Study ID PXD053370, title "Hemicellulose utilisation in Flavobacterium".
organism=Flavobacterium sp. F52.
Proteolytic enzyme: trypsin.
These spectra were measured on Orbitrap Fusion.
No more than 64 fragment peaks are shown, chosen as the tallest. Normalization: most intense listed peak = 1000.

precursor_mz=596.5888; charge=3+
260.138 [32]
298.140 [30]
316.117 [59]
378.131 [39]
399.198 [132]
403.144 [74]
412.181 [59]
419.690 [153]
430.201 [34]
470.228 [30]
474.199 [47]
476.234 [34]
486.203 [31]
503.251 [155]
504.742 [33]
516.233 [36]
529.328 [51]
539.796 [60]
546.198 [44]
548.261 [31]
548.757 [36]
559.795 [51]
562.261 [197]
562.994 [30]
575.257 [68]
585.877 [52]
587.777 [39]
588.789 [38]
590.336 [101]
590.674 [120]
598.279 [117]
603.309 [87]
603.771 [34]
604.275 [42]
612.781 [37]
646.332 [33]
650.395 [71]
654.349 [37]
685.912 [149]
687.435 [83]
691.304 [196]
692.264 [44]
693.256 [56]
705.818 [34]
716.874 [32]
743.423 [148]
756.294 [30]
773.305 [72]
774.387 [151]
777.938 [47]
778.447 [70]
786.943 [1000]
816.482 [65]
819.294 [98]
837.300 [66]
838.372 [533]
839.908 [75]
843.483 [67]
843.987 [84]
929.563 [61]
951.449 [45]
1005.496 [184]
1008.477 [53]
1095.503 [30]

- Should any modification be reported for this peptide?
  Yes; oxidation on M1.

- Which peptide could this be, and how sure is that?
  M[Oxidation]ETWESGIFEYHDK - 99%

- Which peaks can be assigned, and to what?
  y6 (838.372), y4 (562.261), y5 (691.304), y6^2 (419.690), y3 (399.198), b7-H2O (819.294), b7-CH4SO (773.305), p-CH4SO^3 (575.257), b7 (837.300), b5 (693.256), y8 (1008.477), y7 (951.449), b4-H2O (546.198), y10-NH3^2 (604.275), b3 (378.131), y10^2 (612.781), y9^2+i (548.757), y10-H2O^2 (603.771), y7^2 (476.234), y11^2 (705.818), y8^2 (504.742), y9^2 (548.261), y9 (1095.503)

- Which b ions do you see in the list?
  b3, b5 and b7.

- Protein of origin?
  2,3,4,5-tetrahydropyridine-2,6-carboxylate N-succinyltransferase (NU08_3975, A0A444VTT1, Flavobacterium anhuiense), residues 68 to 81 (not unique: other genes encoding it, 1).

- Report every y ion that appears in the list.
  y3, y4, y5, y6, y7, y8, y9, y10 and y11.